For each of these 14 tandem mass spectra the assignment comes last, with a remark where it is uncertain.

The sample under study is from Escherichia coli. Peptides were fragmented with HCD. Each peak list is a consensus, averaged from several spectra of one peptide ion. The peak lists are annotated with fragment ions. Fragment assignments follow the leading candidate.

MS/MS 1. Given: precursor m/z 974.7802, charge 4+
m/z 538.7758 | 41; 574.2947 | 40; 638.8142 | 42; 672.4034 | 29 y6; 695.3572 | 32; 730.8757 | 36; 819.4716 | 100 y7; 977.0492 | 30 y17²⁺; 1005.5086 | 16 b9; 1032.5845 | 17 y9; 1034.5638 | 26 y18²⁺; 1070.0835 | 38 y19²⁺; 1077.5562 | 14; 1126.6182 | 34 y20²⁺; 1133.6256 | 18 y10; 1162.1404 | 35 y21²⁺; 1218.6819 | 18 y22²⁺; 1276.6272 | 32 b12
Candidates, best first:
1) YPIVTMATQAAELALALADNRPLPEITNVFSPTLVR	90%
PTMs: none; Theoretical neutral mass: 3895.0917 Da; Share of listed intensity explained: 66%; Order not fixed by the main ion series: Y1-Q9, A10-E12, L13-A14, N20-I26, N28-V29, S31-R36

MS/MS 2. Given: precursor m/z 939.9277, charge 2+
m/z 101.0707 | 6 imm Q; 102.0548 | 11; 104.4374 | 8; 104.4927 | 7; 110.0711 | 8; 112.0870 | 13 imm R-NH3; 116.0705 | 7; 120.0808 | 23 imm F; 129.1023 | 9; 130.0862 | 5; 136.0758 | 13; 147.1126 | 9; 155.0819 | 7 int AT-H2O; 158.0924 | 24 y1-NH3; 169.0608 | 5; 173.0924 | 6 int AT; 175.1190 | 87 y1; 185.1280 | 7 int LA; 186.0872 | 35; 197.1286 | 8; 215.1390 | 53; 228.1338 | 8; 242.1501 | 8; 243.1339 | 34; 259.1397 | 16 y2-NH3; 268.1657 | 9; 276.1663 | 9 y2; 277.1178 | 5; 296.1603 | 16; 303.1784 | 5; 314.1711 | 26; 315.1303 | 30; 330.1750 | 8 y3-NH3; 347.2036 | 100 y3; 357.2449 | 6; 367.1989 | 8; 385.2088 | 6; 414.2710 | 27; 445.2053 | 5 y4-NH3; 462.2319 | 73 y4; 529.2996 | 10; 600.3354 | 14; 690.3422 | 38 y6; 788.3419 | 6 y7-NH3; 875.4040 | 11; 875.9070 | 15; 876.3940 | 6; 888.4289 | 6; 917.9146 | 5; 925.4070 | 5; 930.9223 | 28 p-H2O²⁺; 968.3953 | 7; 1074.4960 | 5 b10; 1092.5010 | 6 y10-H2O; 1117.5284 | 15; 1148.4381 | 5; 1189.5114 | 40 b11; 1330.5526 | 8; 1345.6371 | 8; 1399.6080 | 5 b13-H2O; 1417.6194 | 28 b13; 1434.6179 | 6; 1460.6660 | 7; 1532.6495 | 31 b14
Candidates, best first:
1) ELAAFSQFASDLDDATR + a sodium ion in place of a proton (+21.982 Da) (site open)	90%

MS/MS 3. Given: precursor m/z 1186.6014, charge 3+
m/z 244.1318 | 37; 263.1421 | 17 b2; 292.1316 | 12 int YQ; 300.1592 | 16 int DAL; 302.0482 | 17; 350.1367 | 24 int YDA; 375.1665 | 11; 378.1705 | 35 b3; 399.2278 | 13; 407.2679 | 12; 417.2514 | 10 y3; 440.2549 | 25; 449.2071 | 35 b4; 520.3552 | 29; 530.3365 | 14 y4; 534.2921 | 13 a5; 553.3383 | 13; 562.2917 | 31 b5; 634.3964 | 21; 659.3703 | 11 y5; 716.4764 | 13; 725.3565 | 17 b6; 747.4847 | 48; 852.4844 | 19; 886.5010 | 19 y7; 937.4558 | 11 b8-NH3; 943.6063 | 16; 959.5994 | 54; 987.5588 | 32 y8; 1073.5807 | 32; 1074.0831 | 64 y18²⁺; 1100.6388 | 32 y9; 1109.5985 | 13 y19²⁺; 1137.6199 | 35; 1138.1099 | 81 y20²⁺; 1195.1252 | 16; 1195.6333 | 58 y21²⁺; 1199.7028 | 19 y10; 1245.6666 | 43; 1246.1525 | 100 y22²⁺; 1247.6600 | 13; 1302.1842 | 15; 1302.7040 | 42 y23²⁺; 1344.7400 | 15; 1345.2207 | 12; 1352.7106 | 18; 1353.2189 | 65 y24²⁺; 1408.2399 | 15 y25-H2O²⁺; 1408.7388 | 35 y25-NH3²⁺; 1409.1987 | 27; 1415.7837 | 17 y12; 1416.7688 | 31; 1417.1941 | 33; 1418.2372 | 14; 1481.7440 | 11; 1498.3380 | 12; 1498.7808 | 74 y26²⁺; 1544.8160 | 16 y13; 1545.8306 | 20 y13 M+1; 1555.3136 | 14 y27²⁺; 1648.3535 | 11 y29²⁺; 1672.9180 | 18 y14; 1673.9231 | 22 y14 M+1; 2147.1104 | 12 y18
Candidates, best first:
1) VYDALYQTITN[+0.9840]GAPN[+0.9840]YVKESEVLTNLEILER	98%
PTMs: deamidation on N11 and deamidation on N15; Theoretical neutral mass: 3556.7825 Da; Share of listed intensity explained: 61%; Order not fixed by the main ion series: V1-Y2, P14-V17, S20-E21, N25-L26, L29-R31

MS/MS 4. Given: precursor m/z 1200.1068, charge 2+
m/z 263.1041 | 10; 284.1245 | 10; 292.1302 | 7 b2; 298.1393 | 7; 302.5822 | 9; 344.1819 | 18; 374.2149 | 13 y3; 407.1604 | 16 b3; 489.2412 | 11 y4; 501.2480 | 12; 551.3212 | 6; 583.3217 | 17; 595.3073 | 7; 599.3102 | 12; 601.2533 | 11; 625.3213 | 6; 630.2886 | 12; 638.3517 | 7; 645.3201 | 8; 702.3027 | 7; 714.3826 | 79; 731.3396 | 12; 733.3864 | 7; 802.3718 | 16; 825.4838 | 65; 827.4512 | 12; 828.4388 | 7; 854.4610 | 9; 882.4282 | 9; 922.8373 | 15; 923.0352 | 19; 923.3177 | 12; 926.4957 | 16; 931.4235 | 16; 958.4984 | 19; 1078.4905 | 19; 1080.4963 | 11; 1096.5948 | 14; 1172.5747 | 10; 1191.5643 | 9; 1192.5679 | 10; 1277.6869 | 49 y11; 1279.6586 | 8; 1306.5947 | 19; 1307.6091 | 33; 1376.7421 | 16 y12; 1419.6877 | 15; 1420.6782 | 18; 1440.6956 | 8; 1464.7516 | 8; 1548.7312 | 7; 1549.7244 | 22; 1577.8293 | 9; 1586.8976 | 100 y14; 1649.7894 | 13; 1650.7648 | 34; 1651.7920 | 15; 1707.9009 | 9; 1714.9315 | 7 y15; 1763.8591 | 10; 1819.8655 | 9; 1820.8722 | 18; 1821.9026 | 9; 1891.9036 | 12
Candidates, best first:
1) YQDFMQPLVGTLYQLIDQAR	90%
PTMs: none; Theoretical neutral mass: 2398.1991 Da; Share of listed intensity explained: 21%; Order not fixed by the main ion series: Y1-Q2, F4-M5, P7-L8, G10-I16, Q18-R20

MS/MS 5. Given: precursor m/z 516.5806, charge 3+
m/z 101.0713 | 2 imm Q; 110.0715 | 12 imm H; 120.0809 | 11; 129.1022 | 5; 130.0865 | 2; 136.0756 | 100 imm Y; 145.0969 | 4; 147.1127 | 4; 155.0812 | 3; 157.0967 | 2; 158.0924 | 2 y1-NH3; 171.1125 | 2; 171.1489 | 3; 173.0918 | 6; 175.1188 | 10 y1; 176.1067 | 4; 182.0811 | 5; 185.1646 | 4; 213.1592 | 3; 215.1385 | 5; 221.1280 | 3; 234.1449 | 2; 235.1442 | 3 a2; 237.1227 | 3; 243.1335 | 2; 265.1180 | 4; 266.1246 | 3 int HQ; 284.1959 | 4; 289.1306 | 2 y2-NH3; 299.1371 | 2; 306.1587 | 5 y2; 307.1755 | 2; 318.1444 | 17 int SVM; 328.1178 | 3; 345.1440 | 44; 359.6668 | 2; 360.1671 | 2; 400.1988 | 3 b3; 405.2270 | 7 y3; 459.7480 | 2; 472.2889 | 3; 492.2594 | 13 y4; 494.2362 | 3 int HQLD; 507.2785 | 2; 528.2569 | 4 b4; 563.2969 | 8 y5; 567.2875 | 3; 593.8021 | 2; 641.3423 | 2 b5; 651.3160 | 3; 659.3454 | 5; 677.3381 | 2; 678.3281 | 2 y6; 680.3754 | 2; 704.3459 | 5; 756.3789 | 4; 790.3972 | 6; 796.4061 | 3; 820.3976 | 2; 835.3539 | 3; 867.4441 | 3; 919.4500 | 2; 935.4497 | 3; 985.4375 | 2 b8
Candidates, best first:
1) YVHQLDNN[+0.9840]ASVMR	50%
2) YVHQLDN[+0.9840]NASVMR	50%
The site of the modification is ambiguous.

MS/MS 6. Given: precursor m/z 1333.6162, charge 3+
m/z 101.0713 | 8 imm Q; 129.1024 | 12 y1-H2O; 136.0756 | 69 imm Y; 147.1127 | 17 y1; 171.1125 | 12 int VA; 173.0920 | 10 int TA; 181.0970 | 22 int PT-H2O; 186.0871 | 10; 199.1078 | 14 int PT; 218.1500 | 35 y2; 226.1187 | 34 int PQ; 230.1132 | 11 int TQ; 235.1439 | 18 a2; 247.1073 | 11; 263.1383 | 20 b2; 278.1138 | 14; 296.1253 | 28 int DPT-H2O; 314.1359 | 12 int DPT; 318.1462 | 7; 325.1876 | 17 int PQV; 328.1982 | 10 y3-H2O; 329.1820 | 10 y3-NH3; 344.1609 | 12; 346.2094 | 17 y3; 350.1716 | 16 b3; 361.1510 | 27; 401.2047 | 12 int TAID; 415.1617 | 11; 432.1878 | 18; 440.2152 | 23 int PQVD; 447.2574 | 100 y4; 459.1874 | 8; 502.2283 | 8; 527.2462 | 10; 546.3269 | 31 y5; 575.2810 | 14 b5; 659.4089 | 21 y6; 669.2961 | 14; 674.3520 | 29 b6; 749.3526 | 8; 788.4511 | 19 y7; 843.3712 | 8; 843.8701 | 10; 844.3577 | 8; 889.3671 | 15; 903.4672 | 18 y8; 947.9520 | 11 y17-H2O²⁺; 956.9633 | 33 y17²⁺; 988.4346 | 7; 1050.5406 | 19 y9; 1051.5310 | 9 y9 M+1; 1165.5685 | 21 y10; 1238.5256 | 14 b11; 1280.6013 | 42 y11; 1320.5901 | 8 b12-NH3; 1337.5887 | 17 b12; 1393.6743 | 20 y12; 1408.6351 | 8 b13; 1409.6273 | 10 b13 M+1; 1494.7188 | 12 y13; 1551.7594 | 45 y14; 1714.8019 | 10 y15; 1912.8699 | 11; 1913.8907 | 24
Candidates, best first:
1) YVSPQVDNGYDVAN[+0.9840]YTAIDPTYGTLDDFDELVTQAK	95%
PTMs: deamidation on N14; Theoretical neutral mass: 3997.8269 Da; Share of listed intensity explained: 79%; Order not fixed by the main ion series: Y1-V2, P4-Q5, D7-D11, N14-D19, P20-T21

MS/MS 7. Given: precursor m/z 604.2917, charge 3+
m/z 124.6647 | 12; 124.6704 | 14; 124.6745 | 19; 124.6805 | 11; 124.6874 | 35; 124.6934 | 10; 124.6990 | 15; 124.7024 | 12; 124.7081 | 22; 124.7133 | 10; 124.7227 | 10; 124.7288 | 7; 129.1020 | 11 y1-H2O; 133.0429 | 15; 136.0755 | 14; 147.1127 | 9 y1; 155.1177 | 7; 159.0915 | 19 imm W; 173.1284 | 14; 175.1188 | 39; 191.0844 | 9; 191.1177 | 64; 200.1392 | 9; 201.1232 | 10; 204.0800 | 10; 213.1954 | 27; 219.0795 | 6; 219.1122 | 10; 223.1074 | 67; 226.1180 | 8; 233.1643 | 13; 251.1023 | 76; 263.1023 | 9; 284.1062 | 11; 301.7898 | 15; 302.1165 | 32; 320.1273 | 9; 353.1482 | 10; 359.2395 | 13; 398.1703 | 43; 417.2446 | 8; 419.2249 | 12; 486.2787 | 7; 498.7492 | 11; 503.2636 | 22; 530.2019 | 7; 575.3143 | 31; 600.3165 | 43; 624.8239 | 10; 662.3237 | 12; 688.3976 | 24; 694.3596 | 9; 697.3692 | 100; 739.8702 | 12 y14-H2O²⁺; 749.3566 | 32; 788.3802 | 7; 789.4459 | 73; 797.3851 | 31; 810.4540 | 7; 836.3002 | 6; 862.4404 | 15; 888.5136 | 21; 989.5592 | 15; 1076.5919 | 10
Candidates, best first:
1) WQAQTSFSAEQLTGEK	60%

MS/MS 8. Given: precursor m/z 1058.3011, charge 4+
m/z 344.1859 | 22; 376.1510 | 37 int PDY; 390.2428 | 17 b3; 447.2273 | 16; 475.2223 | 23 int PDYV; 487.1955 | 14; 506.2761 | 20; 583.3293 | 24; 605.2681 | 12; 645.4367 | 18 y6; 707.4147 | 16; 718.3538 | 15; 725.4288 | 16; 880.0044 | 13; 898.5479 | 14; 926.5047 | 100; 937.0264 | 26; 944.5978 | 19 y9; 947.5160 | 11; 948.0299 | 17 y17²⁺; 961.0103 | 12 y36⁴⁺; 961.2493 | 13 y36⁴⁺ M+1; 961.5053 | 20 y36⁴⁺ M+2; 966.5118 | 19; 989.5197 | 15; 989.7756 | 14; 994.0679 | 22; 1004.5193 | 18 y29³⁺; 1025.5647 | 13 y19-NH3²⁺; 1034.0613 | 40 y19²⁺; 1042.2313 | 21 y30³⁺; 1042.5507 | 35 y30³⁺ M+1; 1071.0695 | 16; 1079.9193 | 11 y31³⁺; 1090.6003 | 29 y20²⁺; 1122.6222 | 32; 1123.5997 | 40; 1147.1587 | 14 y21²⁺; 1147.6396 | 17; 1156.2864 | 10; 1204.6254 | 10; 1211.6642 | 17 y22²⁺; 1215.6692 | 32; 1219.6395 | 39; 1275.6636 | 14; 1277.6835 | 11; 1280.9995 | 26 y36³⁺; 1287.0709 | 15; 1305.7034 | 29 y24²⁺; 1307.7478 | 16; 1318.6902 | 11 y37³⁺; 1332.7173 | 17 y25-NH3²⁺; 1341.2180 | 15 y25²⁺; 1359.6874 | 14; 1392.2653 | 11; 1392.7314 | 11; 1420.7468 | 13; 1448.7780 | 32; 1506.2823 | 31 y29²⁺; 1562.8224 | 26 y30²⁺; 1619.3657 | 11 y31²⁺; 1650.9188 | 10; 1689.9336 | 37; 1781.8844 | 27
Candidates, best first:
1) YILPDYVEILDGGTAGMELLGDMANRDHLIIADAIVSKK	90%
PTMs: none; Theoretical neutral mass: 4229.1752 Da; Share of listed intensity explained: 40%; Order not fixed by the main ion series: Y1-I2, P4-E8, D11-T14, G16-M17, G21-D22, M23-I30, I31-D33, A34-K39

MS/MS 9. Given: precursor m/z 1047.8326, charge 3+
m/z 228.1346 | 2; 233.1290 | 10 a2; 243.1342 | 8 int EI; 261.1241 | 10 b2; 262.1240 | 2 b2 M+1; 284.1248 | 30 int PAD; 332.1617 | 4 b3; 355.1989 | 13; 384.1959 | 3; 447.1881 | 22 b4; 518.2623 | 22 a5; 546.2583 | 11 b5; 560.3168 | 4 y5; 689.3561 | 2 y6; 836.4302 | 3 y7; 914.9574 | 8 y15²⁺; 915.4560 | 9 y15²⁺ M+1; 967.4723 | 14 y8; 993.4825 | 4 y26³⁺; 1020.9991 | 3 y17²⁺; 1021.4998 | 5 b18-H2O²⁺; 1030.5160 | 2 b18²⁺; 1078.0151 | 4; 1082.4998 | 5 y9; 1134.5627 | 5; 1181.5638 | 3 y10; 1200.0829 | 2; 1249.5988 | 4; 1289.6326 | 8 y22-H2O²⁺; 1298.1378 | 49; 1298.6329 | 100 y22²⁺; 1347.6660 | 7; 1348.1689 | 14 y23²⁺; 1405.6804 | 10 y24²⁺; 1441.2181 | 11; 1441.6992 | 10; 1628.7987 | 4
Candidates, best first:
1) YPADVPTEIN[+0.9840]PDRYQSLVDMFEQSVAR	80%
2) YPADVPTEINPDRYQ[+0.9840]SLVDMFEQSVAR	10%
The site of the modification is ambiguous.

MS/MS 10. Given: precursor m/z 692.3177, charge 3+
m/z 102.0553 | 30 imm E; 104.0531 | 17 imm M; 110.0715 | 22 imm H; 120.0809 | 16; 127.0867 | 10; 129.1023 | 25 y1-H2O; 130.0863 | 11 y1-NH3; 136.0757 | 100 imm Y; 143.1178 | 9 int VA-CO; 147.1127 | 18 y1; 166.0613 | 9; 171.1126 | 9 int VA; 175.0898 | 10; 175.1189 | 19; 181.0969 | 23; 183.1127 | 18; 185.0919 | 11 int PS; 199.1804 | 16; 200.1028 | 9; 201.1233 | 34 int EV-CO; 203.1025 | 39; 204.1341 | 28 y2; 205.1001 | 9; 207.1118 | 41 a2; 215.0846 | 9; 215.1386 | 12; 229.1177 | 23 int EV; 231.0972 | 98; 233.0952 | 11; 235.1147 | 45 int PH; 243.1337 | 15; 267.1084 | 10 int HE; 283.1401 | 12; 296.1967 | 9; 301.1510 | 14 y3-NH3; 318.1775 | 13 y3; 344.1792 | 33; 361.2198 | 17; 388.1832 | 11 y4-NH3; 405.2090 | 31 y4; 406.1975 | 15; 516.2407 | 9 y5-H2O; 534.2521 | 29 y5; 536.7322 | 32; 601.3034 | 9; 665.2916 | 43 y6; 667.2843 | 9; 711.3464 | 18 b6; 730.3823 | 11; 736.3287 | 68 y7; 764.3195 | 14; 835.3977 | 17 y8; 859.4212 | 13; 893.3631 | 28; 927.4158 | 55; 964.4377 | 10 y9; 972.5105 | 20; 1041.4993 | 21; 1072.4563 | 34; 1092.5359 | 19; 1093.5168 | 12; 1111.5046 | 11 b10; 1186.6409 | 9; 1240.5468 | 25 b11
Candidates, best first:
1) YAIPHEPSSEEVAMESNGK	99%
PTMs: none; Theoretical neutral mass: 2073.9313 Da; Share of listed intensity explained: 51%; Order not fixed by the main ion series: Y1-E6, P7-E10

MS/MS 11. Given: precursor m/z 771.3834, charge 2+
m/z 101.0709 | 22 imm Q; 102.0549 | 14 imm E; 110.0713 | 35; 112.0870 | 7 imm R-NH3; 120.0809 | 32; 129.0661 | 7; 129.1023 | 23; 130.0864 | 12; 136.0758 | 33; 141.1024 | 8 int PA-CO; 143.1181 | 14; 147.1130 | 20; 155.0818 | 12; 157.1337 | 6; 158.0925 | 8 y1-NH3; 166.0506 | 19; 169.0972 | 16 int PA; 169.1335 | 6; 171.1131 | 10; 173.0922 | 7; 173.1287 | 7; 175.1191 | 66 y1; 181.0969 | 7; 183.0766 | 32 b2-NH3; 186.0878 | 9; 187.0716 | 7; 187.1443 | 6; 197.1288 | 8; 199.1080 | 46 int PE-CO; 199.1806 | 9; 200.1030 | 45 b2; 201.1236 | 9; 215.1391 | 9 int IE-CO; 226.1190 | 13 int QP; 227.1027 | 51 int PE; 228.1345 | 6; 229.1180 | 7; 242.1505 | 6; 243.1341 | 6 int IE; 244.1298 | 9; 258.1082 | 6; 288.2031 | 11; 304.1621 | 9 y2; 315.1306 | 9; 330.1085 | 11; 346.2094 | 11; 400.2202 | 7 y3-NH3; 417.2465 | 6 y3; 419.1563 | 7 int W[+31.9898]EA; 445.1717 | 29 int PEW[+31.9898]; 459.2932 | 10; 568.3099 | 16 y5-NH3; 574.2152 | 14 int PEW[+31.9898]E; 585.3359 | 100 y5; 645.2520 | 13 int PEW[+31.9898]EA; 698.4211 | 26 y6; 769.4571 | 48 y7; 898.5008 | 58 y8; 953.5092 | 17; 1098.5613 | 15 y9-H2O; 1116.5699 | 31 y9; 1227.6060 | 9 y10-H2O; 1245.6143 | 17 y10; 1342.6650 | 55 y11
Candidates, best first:
1) AQPEW[+31.9898]EALPAIER	99%
PTMs: dioxidation on W5; Theoretical neutral mass: 1540.7522 Da; Share of listed intensity explained: 67%; Order not fixed by the main ion series: A1-Q2, P9-A10

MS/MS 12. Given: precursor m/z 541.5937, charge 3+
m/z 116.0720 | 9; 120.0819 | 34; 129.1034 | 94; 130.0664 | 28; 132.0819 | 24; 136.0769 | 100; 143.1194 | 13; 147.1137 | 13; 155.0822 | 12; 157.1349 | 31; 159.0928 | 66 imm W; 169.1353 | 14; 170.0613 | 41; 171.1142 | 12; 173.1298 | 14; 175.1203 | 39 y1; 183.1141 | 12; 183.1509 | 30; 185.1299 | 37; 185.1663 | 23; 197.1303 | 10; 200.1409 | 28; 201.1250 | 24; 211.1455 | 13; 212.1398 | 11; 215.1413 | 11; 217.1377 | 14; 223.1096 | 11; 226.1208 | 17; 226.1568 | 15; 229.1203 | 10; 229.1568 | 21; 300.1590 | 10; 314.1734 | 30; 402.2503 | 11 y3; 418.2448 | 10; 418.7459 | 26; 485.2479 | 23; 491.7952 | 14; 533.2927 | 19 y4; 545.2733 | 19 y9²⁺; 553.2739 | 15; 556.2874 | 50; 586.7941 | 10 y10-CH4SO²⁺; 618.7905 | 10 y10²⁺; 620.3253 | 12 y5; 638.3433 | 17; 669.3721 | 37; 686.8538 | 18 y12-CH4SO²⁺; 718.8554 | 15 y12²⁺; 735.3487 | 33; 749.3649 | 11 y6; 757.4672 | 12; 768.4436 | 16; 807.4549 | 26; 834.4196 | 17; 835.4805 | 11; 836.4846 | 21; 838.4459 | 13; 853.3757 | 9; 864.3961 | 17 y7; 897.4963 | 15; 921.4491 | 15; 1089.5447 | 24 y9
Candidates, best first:
1) WSLM[+15.9949]PKDESMNIR	99%
PTMs: oxidation on M4; Theoretical neutral mass: 1621.7592 Da; Share of listed intensity explained: 19%; Order not fixed by the main ion series: S2-L3, P5-K6, N11-I12

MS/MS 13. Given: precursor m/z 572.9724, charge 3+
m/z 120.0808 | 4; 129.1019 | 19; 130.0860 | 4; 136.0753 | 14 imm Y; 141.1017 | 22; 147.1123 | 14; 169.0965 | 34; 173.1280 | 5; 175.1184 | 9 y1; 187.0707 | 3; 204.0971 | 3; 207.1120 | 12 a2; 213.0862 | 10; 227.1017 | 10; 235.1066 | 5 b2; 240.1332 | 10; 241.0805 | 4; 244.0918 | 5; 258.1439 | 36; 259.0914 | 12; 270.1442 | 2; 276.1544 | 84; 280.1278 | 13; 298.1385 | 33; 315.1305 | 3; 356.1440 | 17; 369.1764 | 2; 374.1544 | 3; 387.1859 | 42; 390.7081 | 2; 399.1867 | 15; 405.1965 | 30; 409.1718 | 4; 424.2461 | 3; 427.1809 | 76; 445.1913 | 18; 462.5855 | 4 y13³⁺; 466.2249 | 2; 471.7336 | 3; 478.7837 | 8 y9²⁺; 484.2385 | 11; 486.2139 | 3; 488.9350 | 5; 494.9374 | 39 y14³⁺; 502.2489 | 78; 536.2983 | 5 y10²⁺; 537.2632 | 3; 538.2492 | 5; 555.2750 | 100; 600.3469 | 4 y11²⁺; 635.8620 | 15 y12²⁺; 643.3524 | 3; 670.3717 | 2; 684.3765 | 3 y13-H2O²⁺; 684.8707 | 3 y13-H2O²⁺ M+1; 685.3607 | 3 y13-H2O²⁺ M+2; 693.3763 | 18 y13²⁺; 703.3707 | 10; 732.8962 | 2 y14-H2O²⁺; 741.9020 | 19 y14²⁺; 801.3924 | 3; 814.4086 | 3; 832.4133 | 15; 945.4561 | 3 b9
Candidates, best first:
1) YAPN[+0.9840]AKDLAGRDVVAR	90%
PTMs: deamidation on N4; Theoretical neutral mass: 1715.8955 Da; Share of listed intensity explained: 17%; Order not fixed by the main ion series: Y1-A2, L8-A9, G10-A15

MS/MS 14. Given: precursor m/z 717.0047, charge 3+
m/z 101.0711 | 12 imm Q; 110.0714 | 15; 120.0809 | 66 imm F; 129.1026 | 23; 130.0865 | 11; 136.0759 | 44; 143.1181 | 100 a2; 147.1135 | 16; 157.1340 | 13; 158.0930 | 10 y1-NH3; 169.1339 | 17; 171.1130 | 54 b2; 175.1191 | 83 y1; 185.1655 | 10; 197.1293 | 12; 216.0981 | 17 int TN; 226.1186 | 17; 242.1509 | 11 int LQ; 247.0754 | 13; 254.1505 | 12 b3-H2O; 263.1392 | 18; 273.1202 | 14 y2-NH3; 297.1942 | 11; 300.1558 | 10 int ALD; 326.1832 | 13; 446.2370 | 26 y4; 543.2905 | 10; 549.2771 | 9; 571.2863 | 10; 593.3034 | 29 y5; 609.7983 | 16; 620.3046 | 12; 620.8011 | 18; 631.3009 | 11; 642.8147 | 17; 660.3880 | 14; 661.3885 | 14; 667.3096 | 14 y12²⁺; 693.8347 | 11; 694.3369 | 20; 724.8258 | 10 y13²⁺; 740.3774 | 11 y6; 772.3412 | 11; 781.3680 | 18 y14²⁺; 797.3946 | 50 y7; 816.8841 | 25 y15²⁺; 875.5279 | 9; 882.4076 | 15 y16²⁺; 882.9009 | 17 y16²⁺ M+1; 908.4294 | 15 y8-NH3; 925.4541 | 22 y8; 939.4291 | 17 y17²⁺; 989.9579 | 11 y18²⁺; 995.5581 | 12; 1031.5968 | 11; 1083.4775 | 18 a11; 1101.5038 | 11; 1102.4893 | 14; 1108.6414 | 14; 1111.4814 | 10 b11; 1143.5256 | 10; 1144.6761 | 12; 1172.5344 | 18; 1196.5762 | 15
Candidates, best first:
1) GLTNMALDDSALQGFFGVDR, carrying a sodium ion in place of a proton (+21.982 Da) at an undetermined site	99%